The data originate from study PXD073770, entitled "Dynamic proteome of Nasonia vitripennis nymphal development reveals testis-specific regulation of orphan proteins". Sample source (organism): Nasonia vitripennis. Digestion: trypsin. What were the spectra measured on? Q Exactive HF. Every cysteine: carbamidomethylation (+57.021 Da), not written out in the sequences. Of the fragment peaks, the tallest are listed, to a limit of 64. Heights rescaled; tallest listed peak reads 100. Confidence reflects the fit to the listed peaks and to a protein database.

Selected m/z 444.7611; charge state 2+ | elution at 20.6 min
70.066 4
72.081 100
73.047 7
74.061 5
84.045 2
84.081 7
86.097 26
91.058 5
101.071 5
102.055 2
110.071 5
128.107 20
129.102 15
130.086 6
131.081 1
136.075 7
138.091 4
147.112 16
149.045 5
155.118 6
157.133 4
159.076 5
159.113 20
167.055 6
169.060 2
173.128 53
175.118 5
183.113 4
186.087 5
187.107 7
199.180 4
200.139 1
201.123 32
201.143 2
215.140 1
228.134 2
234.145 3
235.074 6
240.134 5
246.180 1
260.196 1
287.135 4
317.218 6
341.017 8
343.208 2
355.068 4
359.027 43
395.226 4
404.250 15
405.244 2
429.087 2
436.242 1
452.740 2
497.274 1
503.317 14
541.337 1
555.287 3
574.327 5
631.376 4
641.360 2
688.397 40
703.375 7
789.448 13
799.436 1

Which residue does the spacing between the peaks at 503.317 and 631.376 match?
Difference 128.059, in line with glutamine (Q) (residue mass 128.059).

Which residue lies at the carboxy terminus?
Lysine, written K.

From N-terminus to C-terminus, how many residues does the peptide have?
Residues: 9.

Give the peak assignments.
[(72.081, "V immonium"), (173.128, "a2"), (688.397, "y7"), (201.123, "b2"), (86.097, "L/I immonium"), (159.113, "int(VS-CO)"), (147.112, "y1"), (129.102, "y1-H2O"), (404.250, "y4"), (503.317, "y5"), (789.448, "y8"), (187.107, "int(VS)"), (84.081, "K-NH3 immonium"), (317.218, "y3"), (130.086, "y1-NH3"), (74.061, "T immonium"), (186.087, "int(GQ)"), (101.071, "Q immonium"), (159.076, "int(TG)"), (240.134, "b3-H2O"), (395.226, "y8²⁺"), (287.135, "int(TGQ)"), (183.113, "b2-H2O"), (631.376, "y6"), (84.045, "Q-NH3 immonium"), (228.134, "int(QV)"), (260.196, "y2"), (131.081, "int(TG-CO)"), (200.139, "int(QV-CO)")]

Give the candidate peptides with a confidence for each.
VTGQVSGLK
ID confidence: 0.99

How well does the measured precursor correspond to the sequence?
Computed m/z 444.7611, giving 0.0 ppm error.